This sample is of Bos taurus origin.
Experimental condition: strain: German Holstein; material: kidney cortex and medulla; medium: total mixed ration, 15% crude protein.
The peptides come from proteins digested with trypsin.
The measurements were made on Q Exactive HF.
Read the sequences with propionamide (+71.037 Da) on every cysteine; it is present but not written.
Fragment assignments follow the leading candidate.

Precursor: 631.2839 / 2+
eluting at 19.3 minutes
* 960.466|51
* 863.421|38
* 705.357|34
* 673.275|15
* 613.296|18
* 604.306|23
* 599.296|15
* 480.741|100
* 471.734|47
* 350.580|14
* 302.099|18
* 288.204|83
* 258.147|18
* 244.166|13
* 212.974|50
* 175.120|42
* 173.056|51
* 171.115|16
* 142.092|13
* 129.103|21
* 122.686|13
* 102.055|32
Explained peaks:
480.741: y9++
288.204: y2+
173.056: b2+
471.734: y9-H2O++
175.120: y1+
863.421: y8+
705.357: y6+
102.055: imm. E
604.306: y5+
302.099: b3+
Candidate: GDEPGTTNSDLR (confidence 0.99)
Elemental formula: C49H80N16O23 | Theoretical neutral mass: 1260.5582 Da | Share of listed intensity explained: 64% | Bond coverage: 7 of 11 | Protein's organism: Bos taurus | Neutral mass: 1260.553 Da | Termini: one end was not made by the enzyme | Stretches of unproven order: G1-D2, G5-T6, N8-D10